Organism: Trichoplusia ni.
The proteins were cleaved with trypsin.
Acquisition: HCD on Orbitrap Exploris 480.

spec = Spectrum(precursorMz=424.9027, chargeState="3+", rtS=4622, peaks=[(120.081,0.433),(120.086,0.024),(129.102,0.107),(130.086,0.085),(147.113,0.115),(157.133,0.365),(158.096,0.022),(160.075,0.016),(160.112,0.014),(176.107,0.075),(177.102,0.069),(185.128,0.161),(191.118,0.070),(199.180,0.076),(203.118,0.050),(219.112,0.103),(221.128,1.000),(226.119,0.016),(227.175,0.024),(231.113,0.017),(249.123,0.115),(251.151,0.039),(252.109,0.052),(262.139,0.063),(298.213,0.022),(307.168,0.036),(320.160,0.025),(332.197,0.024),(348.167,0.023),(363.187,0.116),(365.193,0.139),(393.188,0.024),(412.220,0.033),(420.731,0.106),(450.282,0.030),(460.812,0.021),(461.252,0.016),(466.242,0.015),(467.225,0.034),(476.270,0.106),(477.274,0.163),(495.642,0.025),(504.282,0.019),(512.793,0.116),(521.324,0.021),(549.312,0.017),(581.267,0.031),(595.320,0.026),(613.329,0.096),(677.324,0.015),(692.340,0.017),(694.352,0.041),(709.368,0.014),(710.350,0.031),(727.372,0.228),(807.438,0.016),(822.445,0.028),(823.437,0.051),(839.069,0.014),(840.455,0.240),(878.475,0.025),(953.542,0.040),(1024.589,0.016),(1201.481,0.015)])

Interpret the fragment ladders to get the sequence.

Neutral precursor mass: 1271.686 Da, from m/z 424.9027 at charge 3+.

y series (read from the C-terminus; start 19.018, water plus a proton):
y1 147.113: +128.095 = K
y2 262.139: +115.026 = D
y3 363.187: +101.048 = T
y4 476.270: +113.083 = L/I
y5 613.329: +137.059 = H
y6 727.372: +114.043 = N
y7 840.455: +113.083 = L/I
y8 953.542: +113.087 = L/I
The last y ion falls 319.15 short of MH+, which corresponds to a gap, perhaps R + Y

From the N-terminus, the b series, with one proton (1.007) as its origin:
b2 249.123: +248.116 = a gap, perhaps F + T
b3 320.160: +71.037 = A

So far the sequence reads <248.116>ALLNHLTDK, with masses in place of the unread parts. L stands for leucine or isoleucine, which have the same mass.

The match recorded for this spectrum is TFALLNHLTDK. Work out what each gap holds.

- TF: calculated 248.116, observed 248.116
Calculated mass 1271.687 Da; observed 1271.686 Da.

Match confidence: very strong
Fragment ions: 120.08 is imm(F); 129.10 is y1-H2O; 130.09 is y1-NH3; 147.11 is y1; 157.13 is internal-AL-CO; 185.13 is internal-AL; 191.12 is internal-FA-CO; 199.18 is internal-LL-CO; 219.11 is internal-FA; 221.13 is a2; 227.18 is internal-LL; 231.11 is b2-H2O; 249.12 is b2; 251.15 is internal-HL; 252.11 is internal-NH; 262.14 is y2; 298.21 is internal-ALL; 307.17 is y5(2+); 320.16 is b3; 332.20 is internal-FAL; 363.19 is y3; 365.19 is internal-LNH; 412.22 is y7-NH3(2+); 420.73 is y7(2+); 466.24 is internal-NHLT; 467.23 is internal-HLTD; 476.27 is y4; 477.27 is y8(2+); 504.28 is y9-NH3(2+); 512.79 is y9(2+); 595.32 is y5-H2O; 613.33 is y5; 709.37 is y6-H2O; 710.35 is y6-NH3; 727.37 is y6; 822.45 is y7-H2O; 823.44 is y7-NH3; 840.46 is y7; 953.54 is y8